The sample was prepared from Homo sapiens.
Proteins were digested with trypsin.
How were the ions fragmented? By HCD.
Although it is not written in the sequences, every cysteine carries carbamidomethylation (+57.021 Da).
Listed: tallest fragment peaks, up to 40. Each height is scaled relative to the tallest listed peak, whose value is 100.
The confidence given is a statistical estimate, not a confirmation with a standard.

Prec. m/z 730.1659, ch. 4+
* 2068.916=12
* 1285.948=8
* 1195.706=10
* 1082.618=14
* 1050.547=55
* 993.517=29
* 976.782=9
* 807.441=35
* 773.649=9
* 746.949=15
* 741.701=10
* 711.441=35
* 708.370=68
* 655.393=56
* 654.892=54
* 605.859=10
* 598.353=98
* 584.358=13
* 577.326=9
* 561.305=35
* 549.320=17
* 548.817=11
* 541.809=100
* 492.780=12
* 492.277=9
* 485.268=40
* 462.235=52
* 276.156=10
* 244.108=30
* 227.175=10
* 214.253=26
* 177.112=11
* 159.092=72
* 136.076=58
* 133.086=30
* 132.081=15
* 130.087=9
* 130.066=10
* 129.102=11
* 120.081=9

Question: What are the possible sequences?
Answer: VGLMNRAVQLLILAYVIGWVFVWEK
Assignment confidence: 99%

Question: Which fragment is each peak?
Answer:
m/z 120.081: F immonium
m/z 129.102: a2
m/z 130.066: y2-NH3²⁺
m/z 130.087: y1-NH3
m/z 136.076: Y immonium
m/z 159.092: W immonium
m/z 227.175: int(LL)
m/z 244.108: int(GW)
m/z 276.156: y2
m/z 462.235: y3
m/z 485.268: b9²⁺
m/z 541.809: b10²⁺
m/z 561.305: y4
m/z 598.353: b11²⁺
m/z 654.892: b12²⁺
m/z 655.393: b12²⁺ 13C
m/z 708.370: y5
m/z 711.441: b13²⁺
m/z 746.949: b14²⁺
m/z 807.441: y6
m/z 993.517: y7
m/z 1050.547: y8
m/z 1082.618: b10
m/z 1195.706: b11

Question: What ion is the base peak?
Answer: The ion at m/z 541.809 is b10²⁺, corresponding to the first 10 residues (VGLMNRAVQL), charge 2+.

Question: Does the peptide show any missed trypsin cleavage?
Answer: The missed-cleavage count is 1, with no cut after R6.

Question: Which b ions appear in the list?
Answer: b9, b10, b11, b12, b13 and b14.